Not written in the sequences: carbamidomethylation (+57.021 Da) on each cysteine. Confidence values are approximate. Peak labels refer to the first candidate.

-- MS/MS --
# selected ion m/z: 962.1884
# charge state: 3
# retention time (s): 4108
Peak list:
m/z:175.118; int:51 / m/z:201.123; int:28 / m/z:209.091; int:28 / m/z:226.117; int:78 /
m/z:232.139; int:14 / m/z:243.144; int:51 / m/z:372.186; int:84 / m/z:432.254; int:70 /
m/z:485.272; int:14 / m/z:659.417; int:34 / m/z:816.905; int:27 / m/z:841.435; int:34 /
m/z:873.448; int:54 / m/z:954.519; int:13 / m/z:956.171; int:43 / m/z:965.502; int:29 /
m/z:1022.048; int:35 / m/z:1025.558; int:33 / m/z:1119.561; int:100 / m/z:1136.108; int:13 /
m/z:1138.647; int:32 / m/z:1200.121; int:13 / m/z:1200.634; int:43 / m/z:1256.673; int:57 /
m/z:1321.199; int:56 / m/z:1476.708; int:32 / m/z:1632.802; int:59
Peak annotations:
y1: 175.12
internal LS: 201.12
b2-NH3: 226.12
b2: 243.14
b3: 372.19
b4: 485.27
y15++: 816.91
b7: 841.44
y16++: 873.45
b8: 954.52
prec-NH3+++: 956.17
y18++: 965.50
y19++: 1022.05
b9: 1025.56
y10: 1119.56
y21++: 1136.11
b10: 1138.65
y22++: 1200.12
y23++: 1256.67
y24++: 1321.20
y13: 1476.71
y15: 1632.80
Call: NKELQDIIAILGVDELSEDDKVTVAR isolated at M+1
Assignment confidence: 90%
Alternatives: none
Molecular formula: C124H211N33O45 | Theoretical neutral mass: 2882.5237 Da | Matched intensity: 83% | Bonds covered: 12 of 25 | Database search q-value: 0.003 | Residues whose order the peaks leave open: N1-K2, D6-I7, G12-V13, D14-L16, S17-A25

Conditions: The proteins were cleaved with trypsin. Analysis was carried out on Q Exactive HF.